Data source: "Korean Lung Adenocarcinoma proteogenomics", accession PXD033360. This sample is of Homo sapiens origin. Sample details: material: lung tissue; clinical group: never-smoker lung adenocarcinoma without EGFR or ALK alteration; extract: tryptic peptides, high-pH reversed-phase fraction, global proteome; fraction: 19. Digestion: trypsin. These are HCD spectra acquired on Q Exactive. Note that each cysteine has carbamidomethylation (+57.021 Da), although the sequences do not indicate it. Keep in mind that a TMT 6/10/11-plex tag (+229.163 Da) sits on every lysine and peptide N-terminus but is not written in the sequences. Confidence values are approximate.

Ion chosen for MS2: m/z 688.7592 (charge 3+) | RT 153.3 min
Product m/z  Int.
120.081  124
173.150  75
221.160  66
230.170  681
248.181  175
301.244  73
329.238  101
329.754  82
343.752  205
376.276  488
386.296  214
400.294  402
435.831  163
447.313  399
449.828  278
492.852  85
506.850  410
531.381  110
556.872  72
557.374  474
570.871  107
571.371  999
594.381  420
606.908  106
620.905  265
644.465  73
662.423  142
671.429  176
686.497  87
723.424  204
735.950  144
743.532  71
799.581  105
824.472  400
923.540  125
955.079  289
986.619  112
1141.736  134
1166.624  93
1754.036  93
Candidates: {"VKLVNEVTEFAK": 0.99}
Mods: only the fixed ones | Theoretical neutral mass: 2063.2599 Da | Precursor mass error: -2.0 ppm | Explained intensity: 73% | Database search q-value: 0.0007 | Measured neutral mass: 2063.256 Da | Order not fixed by the main ion series: none
Fragment matches: 120.081 is imm. F, 230.170 is tag ion, 301.244 is a1, 329.238 is b1, 343.752 is b2++, 376.276 is y1, 400.294 is b3++, 447.313 is y2, 449.828 is b4++, 506.850 is b5++, 571.371 is b6++, 594.381 is y3, 620.905 is b7++, 662.423 is b8-H2O++, 671.429 is b8++, 686.497 is b2, 723.424 is y4, 735.950 is b9++, 799.581 is b3, 824.472 is y5, 923.540 is y6, 1141.736 is b6, 1166.624 is y8